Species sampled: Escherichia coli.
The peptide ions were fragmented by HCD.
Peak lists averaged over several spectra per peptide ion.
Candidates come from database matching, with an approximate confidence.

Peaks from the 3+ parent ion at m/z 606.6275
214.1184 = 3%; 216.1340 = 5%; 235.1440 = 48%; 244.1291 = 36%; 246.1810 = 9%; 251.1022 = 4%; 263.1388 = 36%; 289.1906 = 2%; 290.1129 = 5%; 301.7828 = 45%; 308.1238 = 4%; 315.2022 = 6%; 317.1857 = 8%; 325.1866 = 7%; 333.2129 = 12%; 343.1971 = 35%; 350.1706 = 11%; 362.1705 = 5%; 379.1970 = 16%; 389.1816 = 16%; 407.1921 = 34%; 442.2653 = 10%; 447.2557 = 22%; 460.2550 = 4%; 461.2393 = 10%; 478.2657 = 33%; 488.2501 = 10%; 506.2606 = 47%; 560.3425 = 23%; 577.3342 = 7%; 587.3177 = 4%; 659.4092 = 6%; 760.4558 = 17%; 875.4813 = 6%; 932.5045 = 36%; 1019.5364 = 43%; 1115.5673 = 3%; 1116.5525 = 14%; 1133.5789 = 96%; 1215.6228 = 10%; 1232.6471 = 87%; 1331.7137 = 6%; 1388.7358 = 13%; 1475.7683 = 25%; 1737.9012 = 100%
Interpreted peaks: y11 1133.5789, y12 1232.6471, a2 235.1440, y10 1019.5364, y9 932.5045, b2 263.1388, y5 560.3425, y4 447.2557, y7 760.4558, b4-H3PO4 389.1816, y11-NH3 1116.5525, y14 1388.7358, y3 333.2129, b5-H3PO4 488.2501, y12-NH3 1215.6228, y2 246.1810, y8 875.4813, y13 1331.7137, y6 659.4092, y3-H2O 315.2022, b6-H3PO4 587.3177, y11-H2O 1115.5673, internal VN 214.1184
Peptide: VYS[Phospho]GVVNSGDTVLNSVK (confident, 99%)
Modifications: phosphorylation on S3; Formula: C75H125N20O30P; Cleavages seen: 14 of 16; Source protein: Elongation factor G (fusA, P0A6M8); Organism: Escherichia coli; Residues whose order the peaks leave open: V1-Y2, V16-K17